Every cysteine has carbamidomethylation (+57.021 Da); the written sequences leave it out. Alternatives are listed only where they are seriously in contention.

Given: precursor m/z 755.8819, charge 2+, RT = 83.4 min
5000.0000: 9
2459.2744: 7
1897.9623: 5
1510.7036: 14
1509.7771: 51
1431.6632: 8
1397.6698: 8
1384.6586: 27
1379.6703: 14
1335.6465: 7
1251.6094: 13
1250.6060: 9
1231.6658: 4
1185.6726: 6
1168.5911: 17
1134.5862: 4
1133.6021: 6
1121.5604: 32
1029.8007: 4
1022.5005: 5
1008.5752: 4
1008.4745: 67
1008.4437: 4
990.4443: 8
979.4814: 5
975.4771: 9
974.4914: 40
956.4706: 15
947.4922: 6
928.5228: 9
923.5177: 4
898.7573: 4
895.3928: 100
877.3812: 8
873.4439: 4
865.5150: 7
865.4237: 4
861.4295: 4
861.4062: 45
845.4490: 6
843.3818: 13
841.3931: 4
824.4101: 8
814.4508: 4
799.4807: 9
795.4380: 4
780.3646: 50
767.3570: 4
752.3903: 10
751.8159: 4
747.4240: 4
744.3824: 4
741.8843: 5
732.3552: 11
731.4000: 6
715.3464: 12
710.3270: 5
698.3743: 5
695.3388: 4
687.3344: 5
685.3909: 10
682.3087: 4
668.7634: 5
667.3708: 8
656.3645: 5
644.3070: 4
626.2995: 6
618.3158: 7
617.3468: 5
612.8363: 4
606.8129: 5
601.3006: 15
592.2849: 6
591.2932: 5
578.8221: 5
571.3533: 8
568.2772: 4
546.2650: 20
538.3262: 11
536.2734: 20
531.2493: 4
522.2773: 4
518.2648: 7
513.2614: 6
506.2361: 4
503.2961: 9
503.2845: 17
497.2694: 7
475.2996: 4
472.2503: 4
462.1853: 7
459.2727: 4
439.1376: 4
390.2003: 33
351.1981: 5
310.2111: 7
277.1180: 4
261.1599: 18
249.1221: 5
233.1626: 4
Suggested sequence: LFELLDSFGEANR (confidence 99%)
Chemical formula: C68H103N17O22; Calculated mass: 1509.7464 Da; Error: +1.9 ppm; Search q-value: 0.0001; Measured neutral mass: 1509.749 Da; Order not fixed by the main ion series: S7-F8, G9-R13
Peak identities: [(895.39, "y8+"), (1008.47, "y9+"), (780.36, "y7+"), (390.20, "b3+"), (1121.56, "y10+"), (546.27, "y5+"), (261.16, "b2+"), (503.28, "b4+"), (1379.67, "y12-H2O+"), (1251.61, "y11+ isotope"), (1250.61, "y11+"), (1397.67, "y12+"), (877.38, "y8-H2O+"), (947.49, "b8-H2O+"), (731.40, "b6+"), (233.16, "a2+")]

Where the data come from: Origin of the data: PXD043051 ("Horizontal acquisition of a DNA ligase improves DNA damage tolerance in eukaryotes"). The sample was sourced from Adineta vaga. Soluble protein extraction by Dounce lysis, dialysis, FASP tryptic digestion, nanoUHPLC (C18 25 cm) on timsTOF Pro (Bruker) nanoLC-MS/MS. Sample details: material: whole animal soluble protein extract. Digested with trypsin. Note that the instrument was timsTOF Pro.